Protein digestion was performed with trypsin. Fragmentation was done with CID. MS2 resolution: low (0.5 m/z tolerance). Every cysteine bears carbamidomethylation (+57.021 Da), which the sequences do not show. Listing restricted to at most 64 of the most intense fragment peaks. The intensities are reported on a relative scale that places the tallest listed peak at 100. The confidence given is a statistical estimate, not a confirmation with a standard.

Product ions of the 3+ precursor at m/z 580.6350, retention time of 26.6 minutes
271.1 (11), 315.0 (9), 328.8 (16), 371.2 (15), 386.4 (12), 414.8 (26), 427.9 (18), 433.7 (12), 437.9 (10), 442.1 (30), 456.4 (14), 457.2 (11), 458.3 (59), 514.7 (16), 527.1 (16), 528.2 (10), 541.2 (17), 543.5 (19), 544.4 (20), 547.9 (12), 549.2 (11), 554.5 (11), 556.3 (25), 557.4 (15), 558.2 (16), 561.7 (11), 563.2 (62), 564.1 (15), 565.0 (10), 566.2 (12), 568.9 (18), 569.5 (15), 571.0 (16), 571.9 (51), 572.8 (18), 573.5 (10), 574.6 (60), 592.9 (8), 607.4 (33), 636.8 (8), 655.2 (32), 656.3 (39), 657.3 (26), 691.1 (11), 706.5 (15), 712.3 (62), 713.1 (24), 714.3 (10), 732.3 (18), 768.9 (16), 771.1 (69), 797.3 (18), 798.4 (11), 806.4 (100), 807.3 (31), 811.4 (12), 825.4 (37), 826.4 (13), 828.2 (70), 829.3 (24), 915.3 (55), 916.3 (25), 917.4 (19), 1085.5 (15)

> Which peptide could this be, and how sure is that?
{"KAGAEVVGISGDDVASHK": 0.99}

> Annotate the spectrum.
y3 (371.2), y4 (442.1), y5 (541.2), y5 2+ (271.1), y6 (656.3), y8 (828.2), y8 2+ (414.8), y9 (915.3), y9 2+ (458.3), y10 2+ (514.7), y11 (1085.5), y12 2+ (592.9), y17 2+ (806.4), b6 (556.3), b7 (655.2), b8 (712.3), b9 (825.4), y16 2+ or y7 (771.1), b17 2+ or y17-H2O 2+ (797.3), precursor-H2O 3+ (574.6), b8 iso1 (713.1), b9 iso1 (826.4), y8 iso1 (829.3), y9 iso1 (916.3)

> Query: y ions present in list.
y3, y4, y5, y6, y8, y9, y10, y11, y12 and y17.

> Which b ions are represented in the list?
b6, b7, b8 and b9.

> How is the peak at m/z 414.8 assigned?
What appears at m/z 414.8 is y8 2+, namely the last 8 residues (GDDVASHK), charge 2+.